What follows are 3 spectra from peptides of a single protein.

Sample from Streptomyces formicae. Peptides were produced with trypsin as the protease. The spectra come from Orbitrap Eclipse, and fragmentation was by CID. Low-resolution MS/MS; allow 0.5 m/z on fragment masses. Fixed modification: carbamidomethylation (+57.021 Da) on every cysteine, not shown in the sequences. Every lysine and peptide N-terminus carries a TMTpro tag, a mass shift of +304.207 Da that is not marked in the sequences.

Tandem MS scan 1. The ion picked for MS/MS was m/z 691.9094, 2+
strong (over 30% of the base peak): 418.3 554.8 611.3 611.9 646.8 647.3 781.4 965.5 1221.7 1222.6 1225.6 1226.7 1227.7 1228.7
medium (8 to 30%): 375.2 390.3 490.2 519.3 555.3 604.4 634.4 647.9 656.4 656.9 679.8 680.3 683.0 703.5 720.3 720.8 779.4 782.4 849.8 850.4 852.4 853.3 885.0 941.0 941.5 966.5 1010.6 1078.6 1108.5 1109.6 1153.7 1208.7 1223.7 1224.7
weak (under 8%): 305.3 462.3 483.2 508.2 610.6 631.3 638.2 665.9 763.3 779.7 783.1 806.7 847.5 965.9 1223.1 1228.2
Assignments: {"680.3": "y6", "779.4": "y7 +V", "965.5": "y8 +W", "483.2": "y8++", "418.3": "b1 +I", "604.4": "b2 +W", "703.5": "b3 +V", "847.5": "b5 +SG", "1010.6": "b6 +Y", "1109.6": "b7 +V", "1208.7": "b8 +V", "519.3": "y4-NH3", "390.3": "a1 or y7++", "683.0": "p-H2O++"}
Plausible peptides:
  IWVSGYVVR	0.99

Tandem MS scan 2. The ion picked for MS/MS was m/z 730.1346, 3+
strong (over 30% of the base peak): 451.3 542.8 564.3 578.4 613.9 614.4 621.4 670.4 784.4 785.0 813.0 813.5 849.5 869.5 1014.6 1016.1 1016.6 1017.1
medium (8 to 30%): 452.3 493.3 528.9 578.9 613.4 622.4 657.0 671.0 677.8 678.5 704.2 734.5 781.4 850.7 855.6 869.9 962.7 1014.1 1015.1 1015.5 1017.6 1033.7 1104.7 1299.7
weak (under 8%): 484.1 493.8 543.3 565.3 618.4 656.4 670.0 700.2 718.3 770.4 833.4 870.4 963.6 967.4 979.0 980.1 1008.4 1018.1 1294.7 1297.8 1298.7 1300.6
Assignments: {"451.3": "y1 +K", "564.3": "y2 +I", "621.4": "y3 +G", "734.5": "y4 +L", "849.5": "y5 +D", "962.7": "y6 +I", "1033.7": "y7 +A", "1104.7": "y8 +A", "493.3": "b3++ +KFT", "542.8": "b4++ +V", "578.4": "b5++ +A", "613.9": "b6++ +A", "670.4": "b7++ +I", "784.4": "b9++ +DL", "813.0": "b10++ +G", "869.5": "b11++ +I", "452.3": "y1 13C", "565.3": "y2 13C", "622.4": "y3 13C", "850.7": "y5 13C", "963.6": "y6 13C"}
Plausible peptides:
  KFTVAAIDLGIK	0.99

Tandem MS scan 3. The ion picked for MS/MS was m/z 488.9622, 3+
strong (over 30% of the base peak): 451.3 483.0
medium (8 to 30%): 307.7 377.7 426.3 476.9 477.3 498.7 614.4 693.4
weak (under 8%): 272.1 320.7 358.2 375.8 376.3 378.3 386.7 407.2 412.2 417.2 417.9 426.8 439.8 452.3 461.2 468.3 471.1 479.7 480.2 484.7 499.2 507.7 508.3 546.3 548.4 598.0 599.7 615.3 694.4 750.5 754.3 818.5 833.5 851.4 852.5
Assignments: {"451.3": "y1 +K", "614.4": "y2 +Y", "307.7": "y2++", "358.2": "y3++ +T", "376.3": "b1 +A", "546.3": "b3 +LG", "693.4": "b4 +F", "750.5": "b5 +G", "851.4": "b6 +T", "426.3": "b6++", "507.7": "b7++ +Y", "377.7": "y4-H2O++", "833.5": "b6-H2O", "417.2": "b6-H2O++", "498.7": "b7-H2O++", "483.0": "p-H2O+++", "452.3": "y1 13C", "615.3": "y2 13C", "694.4": "b4 13C", "852.5": "b6 13C"}
Plausible peptides:
  ALGFGTYK	0.99

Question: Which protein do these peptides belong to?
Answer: Carbamoyl phosphate synthase small chain (carA, A0A291Q454).

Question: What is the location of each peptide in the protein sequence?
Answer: IWVSGYVVR (83-91), KFTVAAIDLGIK (186-197), ALGFGTYK (273-280).

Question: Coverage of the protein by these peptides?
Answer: 29 of 380 amino acid residues (8%).